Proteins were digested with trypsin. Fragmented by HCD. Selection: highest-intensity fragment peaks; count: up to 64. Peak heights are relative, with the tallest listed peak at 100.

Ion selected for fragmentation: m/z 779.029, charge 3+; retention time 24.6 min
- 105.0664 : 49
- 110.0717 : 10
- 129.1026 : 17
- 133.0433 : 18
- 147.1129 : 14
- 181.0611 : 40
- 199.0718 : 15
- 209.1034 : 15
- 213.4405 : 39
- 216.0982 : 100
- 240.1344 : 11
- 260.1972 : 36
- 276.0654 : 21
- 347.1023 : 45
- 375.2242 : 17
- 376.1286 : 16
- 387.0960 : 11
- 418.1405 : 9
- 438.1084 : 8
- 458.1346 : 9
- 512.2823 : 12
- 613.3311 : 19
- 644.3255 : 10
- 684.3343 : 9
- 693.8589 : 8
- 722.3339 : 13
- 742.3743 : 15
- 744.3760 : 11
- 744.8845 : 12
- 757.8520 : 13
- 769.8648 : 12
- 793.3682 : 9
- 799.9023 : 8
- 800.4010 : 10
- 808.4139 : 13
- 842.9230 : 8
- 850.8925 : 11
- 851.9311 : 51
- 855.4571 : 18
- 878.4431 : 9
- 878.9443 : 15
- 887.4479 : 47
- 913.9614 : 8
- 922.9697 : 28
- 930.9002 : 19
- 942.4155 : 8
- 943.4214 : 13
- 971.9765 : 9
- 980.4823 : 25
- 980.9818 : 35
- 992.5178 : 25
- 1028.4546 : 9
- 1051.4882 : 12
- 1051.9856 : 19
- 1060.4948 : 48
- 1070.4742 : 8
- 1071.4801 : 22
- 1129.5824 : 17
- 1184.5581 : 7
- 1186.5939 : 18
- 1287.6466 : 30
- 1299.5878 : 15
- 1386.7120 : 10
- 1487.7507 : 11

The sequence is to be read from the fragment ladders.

A neutral mass of 2334.065 Da follows from the precursor at m/z 779.029 with charge 3+.

y series read C-terminus first; origin at water plus a proton (19.018):
y1 147.1129: +128.0951 = K
y2 260.1972: +113.0843 = L/I
y3 375.2242: +115.0270 = D
y4 512.2823: +137.0581 = H
y5 613.3311: +101.0488 = T
y6 742.3743: +129.0432 = E
y7 855.4571: +113.0828 = L/I
y8 992.5178: +137.0607 = H
y9 1129.5824: +137.0646 = H
y10 1186.5939: +57.0115 = G
y11 1287.6466: +101.0527 = T
y12 1386.7120: +99.0654 = V
y13 1487.7507: +101.0387 = T
Last y ion to MH+: 847.32 = a gap that this step does not resolve

b series from the N-terminal end, starting value H+ (1.007):
b2 216.0982: +215.0909 = a mass that would fit N + T, or Q + S
b3 376.1286: +160.0304 = C(+57.02)

Joining the ladders at b 376.1286 and y 1487.7507: 472.20 = a gap that this step does not resolve

Together the steps give (215.0909 Da)C[+57.0215](472.20 Da)TVTGHHLETHDLK, with each open stretch written as its mass. I and L are not distinguished.

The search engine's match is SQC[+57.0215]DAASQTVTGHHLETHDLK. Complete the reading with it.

215.0909 Da is SQ, whose residues add up to 215.091.
472.20 Da is DAASQ, whose residues add up to 472.192.
Peptide mass: 2334.066 Da (calculated).

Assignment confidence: high
Annotation:
110.0717 immonium H
129.1026 y1-H2O
133.0433 immonium C(cam)
147.1129 y1
199.0718 b2-NH3
216.0982 b2
260.1972 y2
276.0654 int. C[+57.0215]D
347.1023 int. C[+57.0215]DA
375.2242 y3
376.1286 b3
418.1405 int. C[+57.0215]DAA
512.2823 y4
613.3311 y5
644.3255 y11++
693.8589 y12++
742.3743 y6
799.9023 y14-NH3++
800.4010 y14-NH3++ isotope
808.4139 y14++
842.9230 y15-H2O++
851.9311 y15++
855.4571 y7
878.4431 y16-H2O++
878.9443 y16-H2O++ isotope
887.4479 y16++
913.9614 y17-H2O++
922.9697 y17++
980.4823 y18++
980.9818 y18++ isotope
992.5178 y8
1051.4882 y19-H2O++
1051.9856 y19-NH3++
1060.4948 y19++
1129.5824 y9
1186.5939 y10
1287.6466 y11
1386.7120 y12
1487.7507 y13